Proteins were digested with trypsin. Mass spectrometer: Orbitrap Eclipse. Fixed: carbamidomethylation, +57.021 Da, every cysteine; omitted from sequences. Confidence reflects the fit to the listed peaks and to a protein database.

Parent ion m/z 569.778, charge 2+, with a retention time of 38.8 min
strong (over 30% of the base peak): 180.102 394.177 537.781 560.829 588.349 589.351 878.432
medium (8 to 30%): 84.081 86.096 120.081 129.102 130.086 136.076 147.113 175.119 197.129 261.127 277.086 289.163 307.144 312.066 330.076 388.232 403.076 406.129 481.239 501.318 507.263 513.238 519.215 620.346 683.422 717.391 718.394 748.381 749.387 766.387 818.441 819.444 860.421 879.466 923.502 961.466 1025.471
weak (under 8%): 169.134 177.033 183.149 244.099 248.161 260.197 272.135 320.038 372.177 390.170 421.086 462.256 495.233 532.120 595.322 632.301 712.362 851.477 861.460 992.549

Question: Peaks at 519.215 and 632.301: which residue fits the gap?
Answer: The gap is 113.086, which matches leucine or isoleucine (L/I), residue mass 113.084.

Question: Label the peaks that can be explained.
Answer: 147.11 = y1, 307.14 = y2, 394.18 = y3, 507.26 = y4, 620.35 = y5, 749.39 = y6, 878.43 = y7, 1025.47 = y8, 513.24 = y8++, 261.13 = b2, 390.17 = b3, 519.22 = b4, 632.30 = b5, 129.10 = y1-H2O, 130.09 = y1-NH3, 860.42 = y7-H2O, 961.47 = y8-CH4SO, 481.24 = y8-CH4SO++, 197.13 = b2-CH4SO, 537.78 = parent-CH4SO++, 372.18 = internal EEL, 406.13 = internal M(ox)EE, 84.08 = immonium K-NH3, 86.10 = immonium L/I

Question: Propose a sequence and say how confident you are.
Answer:
1) LM(ox)EELISCK [0.99]

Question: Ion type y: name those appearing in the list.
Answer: y1, y2, y3, y4, y5, y6, y7 and y8.

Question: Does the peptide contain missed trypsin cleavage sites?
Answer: No.